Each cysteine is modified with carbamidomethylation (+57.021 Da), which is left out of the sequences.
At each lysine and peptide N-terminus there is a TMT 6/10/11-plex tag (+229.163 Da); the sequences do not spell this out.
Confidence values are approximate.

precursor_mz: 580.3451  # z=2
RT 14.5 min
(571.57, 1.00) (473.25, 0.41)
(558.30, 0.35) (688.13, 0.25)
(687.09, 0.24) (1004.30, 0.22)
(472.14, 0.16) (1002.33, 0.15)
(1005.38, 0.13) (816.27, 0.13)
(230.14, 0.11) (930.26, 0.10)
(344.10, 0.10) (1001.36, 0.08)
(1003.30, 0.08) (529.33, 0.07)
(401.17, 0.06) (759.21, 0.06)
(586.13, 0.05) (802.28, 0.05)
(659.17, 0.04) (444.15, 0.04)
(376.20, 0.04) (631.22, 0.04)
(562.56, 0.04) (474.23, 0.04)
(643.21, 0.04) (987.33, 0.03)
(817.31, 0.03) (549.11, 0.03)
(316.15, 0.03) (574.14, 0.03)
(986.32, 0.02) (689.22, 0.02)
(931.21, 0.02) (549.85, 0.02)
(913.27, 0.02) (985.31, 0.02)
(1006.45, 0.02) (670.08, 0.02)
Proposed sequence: NGAGGTPK
Certainty: high
Calculated monoisotopic mass: 1158.6763 Da; Backbone bonds with an ion: 7 of 7; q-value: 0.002; Source protein: Sphingomyelin phosphodiesterase 3 (Smpd3, Q9JJY3); Neutral mass: 1158.676 Da; Stretches of unproven order: none
Identified fragments:
m/z 376.20: y1
m/z 473.25: y2
m/z 574.14: y3
m/z 631.22: y4
m/z 688.13: y5
m/z 759.21: y6
m/z 816.27: y7
m/z 344.10: b1
m/z 401.17: b2
m/z 472.14: b3
m/z 529.33: b4
m/z 586.13: b5
m/z 687.09: b6
m/z 444.15: a3
m/z 659.17: a6
m/z 571.57: prec-H2O++
m/z 474.23: y2 isotope
m/z 689.22: y5 isotope
m/z 817.31: y7 isotope

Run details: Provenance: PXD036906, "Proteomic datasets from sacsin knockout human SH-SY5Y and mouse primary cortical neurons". The specimen is from Mus musculus. Proteolysis: trypsin. Peptide fragmentation: CID. Fragments were measured at unit resolution, so match them within 0.5 m/z.